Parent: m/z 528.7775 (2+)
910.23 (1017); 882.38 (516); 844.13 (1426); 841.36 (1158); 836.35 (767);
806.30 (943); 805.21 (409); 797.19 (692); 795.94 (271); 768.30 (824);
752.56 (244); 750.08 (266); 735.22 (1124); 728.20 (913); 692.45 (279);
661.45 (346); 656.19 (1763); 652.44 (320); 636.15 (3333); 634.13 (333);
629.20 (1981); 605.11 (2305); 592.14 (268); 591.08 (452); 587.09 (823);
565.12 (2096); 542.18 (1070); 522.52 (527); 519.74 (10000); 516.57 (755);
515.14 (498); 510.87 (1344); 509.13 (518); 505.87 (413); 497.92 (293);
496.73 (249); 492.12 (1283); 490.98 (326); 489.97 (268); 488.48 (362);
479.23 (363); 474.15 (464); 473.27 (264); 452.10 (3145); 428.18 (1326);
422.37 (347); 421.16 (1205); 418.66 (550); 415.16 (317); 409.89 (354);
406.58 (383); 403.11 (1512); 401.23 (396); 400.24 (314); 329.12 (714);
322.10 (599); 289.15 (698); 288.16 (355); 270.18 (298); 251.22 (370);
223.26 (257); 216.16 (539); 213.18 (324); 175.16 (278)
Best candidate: GYTVAIYNR, 99%
Formula: C48H73N13O14; Monoisotopic mass: 1055.5400 Da; Error: +0.4 ppm; Precursor neutral mass: 1055.540 Da
Fragment annotation:
- y1, 175.16
- y2, 289.15
- y3, 452.10
- y4, 565.12
- y5, 636.15
- y6, 735.22
- y7, 836.35
- b3, 322.10
- b4, 421.16
- b5, 492.12
- b6, 605.11
- b7, 768.30
- b8, 882.38
- b4-H2O, 403.11
- b5-H2O, 474.15
- b6-H2O, 587.09
- p-H2O 2+, 519.74

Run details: The protease here was trypsin. The fragmentation method was CID, and the measurements were made on Orbitrap Fusion Lumos. Fragments were measured at unit resolution, so match them within 0.5 m/z.